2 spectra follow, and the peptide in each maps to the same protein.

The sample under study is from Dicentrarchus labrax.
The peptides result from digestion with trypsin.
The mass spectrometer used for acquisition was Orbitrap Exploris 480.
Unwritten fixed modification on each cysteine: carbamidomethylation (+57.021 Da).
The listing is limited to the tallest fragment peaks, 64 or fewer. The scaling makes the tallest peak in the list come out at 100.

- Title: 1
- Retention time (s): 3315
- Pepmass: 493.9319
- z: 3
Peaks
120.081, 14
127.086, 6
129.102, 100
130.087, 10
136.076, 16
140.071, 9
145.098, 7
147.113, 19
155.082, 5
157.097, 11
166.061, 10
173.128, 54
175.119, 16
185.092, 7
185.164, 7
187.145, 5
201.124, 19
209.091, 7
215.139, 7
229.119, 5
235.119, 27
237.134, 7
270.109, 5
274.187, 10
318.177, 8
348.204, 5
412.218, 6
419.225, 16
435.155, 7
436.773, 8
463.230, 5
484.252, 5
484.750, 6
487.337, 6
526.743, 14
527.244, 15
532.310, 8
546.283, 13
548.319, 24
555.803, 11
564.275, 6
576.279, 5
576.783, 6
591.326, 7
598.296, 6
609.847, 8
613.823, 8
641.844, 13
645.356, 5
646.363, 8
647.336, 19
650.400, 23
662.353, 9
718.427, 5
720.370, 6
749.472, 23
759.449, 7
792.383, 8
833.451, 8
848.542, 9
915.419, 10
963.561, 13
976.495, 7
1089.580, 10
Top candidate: GVPHLN(deam)TLDLTGNK [high]
Matched peaks: 129.102 a2, 130.087 y1-NH3, 147.113 y1, 157.097 b2, 318.177 y3, 348.204 internal PHL, 419.225 y4, 463.230 internal PHLN(deam), 532.310 y5, 564.275 internal PHLN(deam)T, 613.823 y11²⁺, 647.336 y6, 662.353 y12²⁺, 720.370 b7, 833.451 b8, 976.495 y9, 1089.580 y10

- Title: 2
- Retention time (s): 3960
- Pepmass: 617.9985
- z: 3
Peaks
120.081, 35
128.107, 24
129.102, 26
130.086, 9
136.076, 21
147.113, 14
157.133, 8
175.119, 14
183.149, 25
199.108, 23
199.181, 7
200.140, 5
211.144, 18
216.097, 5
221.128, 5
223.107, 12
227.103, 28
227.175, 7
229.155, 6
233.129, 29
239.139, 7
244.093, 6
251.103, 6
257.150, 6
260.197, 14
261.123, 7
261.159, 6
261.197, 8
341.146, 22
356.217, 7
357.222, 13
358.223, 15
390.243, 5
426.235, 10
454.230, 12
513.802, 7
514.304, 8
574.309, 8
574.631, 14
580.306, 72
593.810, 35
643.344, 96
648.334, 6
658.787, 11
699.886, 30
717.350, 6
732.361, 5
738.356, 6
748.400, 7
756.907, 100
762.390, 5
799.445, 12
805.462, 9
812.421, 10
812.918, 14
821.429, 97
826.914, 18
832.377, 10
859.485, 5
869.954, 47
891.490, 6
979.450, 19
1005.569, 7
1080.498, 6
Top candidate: LPENIVCARPQSLAQR [high]
Matched peaks: 175.119 y1, 183.149 a2, 199.108 internal PE-CO, 211.144 b2, 216.097 internal QS, 227.103 internal PE, 244.093 internal EN, 341.146 internal PEN, 426.235 a4, 454.230 b4, 580.306 y15³⁺, 593.810 y10²⁺, 643.344 y11²⁺, 699.886 y12²⁺, 748.400 y13-NH3²⁺, 756.907 y13²⁺, 799.445 y7, 812.421 y14-H2O²⁺, 812.918 y14-NH3²⁺, 821.429 y14²⁺, 869.954 y15²⁺

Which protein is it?
LRRCT domain-containing protein (LOC127367924, A0A8C4H426).

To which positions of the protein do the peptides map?
GVPHLNTLDLTGNK (98-111), LPENIVCARPQSLAQR (303-318).

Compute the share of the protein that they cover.
30 of 332 residues (9%).